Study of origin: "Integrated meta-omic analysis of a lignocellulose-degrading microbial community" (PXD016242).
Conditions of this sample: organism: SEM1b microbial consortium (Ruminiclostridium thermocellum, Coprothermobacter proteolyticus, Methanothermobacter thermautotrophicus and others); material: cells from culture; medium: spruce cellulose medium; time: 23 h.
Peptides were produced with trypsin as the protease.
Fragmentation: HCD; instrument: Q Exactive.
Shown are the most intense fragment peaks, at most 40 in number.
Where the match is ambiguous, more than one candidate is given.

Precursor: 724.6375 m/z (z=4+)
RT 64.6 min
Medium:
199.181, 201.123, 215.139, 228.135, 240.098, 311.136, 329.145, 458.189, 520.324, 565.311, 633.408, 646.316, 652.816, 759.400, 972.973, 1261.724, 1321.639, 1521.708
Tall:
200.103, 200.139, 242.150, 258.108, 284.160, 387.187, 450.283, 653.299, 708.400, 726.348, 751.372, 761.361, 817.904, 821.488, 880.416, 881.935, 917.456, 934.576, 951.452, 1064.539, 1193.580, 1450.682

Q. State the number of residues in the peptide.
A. A total of 27 residues.

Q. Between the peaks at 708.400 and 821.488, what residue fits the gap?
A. Gap: 113.088 | Match: leucine or isoleucine (L/I) | Residue mass: 113.084

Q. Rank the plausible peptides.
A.
- STLVGHLLLQAGAIAEQQ(deam)LAEGEDKFR, 0.90
- STLVGHLLLQAGAIAEQ(deam)QLAEGEDKFR, 0.05
Localization is not certain.

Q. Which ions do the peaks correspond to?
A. 450.283 y3; 565.311 y4; 751.372 y6; 880.416 y7; 951.452 y8; 1064.539 y9; 1193.580 y10; 1321.639 y11; 1450.682 y12; 1521.708 y13; 761.361 y13²⁺; 817.904 y14²⁺; 881.935 y16²⁺; 917.456 y17²⁺; 708.400 b7; 821.488 b8; 934.576 b9; 1261.724 b13; 652.816 y11-NH3²⁺; 972.973 y18-NH3²⁺; 284.160 b3-H2O; 200.103 int. QA; 215.139 int. TL; 240.098 int. EQ-H2O; 242.150 int. LQ; 258.108 int. EQ; 311.136 int. AEQ-H2O; 329.145 int. AEQ; 458.189 int. AEQQ(deam)